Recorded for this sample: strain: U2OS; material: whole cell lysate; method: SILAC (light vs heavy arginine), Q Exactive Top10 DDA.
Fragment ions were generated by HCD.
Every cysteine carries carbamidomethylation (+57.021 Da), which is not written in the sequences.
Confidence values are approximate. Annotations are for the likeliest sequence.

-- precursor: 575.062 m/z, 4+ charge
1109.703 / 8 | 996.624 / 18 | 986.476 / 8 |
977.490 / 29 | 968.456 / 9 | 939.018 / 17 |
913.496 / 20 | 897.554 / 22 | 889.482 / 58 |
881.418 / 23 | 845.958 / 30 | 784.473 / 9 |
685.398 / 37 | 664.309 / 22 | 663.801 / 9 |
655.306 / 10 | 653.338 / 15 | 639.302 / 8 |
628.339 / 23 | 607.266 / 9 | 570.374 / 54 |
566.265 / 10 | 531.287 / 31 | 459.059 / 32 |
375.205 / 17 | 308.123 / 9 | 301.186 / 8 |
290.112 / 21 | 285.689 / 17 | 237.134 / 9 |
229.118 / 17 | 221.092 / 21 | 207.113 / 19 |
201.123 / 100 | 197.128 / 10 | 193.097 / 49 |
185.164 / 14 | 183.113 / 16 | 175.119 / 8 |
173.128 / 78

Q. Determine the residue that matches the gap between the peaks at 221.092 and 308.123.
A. Observed 87.031, residue mass 87.032, matched to serine (S).

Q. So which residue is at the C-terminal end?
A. G, that is, glycine.

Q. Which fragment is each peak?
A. 301.186 (y3 +PKG); 570.374 (y5 +LR); 285.689 (y5(2+)); 685.398 (y6 +D); 784.473 (y7 +V); 897.554 (y8 +L); 996.624 (y9 +V); 1109.703 (y10 +L); 845.958 (y16(2+)); 889.482 (y17(2+) +S); 939.018 (y18(2+) +V); 221.092 (b2 +GY); 308.123 (b3 +S); 290.112 (b3-18); 193.097 (a2); 173.128 (int(SL-28)); 183.113 (int(SL-18)); 201.123 (int(SL)); 229.118 (int(DL))

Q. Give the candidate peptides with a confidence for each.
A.
1) GYSLVSGGTDNHLVLVDLRPKG, almost certain

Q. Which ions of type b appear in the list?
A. b2 and b3.

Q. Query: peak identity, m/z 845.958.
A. m/z 845.958 is identified as y16(2+), representing the last 16 residues (GGTDNHLVLVDLRPKG), charge 2+.